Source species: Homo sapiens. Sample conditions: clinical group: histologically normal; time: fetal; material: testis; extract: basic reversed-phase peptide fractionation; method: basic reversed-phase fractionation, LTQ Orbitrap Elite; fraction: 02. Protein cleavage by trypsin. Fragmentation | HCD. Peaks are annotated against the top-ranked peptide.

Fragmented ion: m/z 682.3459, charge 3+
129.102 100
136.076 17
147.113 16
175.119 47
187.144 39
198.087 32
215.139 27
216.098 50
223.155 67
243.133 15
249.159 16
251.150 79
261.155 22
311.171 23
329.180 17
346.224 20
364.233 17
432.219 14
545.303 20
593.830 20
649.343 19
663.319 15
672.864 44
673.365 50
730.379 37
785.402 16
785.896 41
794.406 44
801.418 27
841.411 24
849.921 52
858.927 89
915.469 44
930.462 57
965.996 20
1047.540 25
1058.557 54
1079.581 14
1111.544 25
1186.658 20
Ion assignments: y1 = 175.12, y3 = 432.22, y4 = 545.30, y5 = 673.37, y6 = 801.42, y7 = 930.46, y8 = 1058.56, y9 = 1186.66, y9++ = 593.83, y11++ = 672.86, y12++ = 730.38, y13++ = 794.41, y14++ = 858.93, y15++ = 915.47, y16++ = 966.00, b2 = 216.10, b3 = 329.18, y13-H2O++ = 785.40, y13-NH3++ = 785.90, y14-H2O++ = 849.92, b2-H2O = 198.09, b3-H2O = 311.17, TL-CO internal = 187.14, TL internal = 215.14, LE internal = 243.13
Top hit: (carb)-ATLEQDSAKKEQQLQER
Estimated confidence: confident, 99%
PTMs: carbamylation on the N-terminus | Molecular formula: C83H141N27O33 | Calculated mass: 2044.0185 Da | Precursor mass error: -1.3 ppm | Bonds covered: 14 of 16